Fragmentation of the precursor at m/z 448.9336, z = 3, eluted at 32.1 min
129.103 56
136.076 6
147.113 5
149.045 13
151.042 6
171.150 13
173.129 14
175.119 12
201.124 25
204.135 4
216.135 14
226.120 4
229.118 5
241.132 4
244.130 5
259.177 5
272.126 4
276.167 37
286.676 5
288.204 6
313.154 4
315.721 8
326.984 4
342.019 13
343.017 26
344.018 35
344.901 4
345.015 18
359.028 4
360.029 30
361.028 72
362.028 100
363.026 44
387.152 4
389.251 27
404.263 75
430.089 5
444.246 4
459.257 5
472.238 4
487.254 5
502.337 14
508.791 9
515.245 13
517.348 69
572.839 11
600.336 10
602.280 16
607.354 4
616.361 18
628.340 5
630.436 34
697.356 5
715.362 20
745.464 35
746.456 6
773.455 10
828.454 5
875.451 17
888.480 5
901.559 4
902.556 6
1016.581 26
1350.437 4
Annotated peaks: 147.11 [y1+], 404.26 [y3+], 517.35 [y4+], 259.18 [y4++], 630.44 [y5+], 315.72 [y5++], 745.46 [y6+], 901.56 [y8+], 1016.58 [y9+], 508.79 [y9++], 572.84 [y10++], 616.36 [y11++], 201.12 [b2+], 444.25 [b4+], 600.34 [b6+], 715.36 [b7+], 828.45 [b8+], 129.10 [y1-H2O+], 607.35 [y11-H2O++], 697.36 [b7-H2O+], 173.13 [a2+], 272.13 [int DGV], 387.15 [int DGVD]
ID: LSKDGVDLITRK
Probability: 99%
Modified residues: none
Molecular formula: C58H105N17O19
Theoretical neutral mass: 1343.7773 Da
Precursor error: +1.3 ppm
Protein: Lebercilin (LCA5, Q86VQ0)
Location: 587-598
Organism: Homo sapiens
Neutral mass: 1343.779 Da
Order taken from the database: G5-V6, T10-R11

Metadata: Taxonomy: Homo sapiens. The digest was prepared with trypsin. Peptides were fragmented with HCD.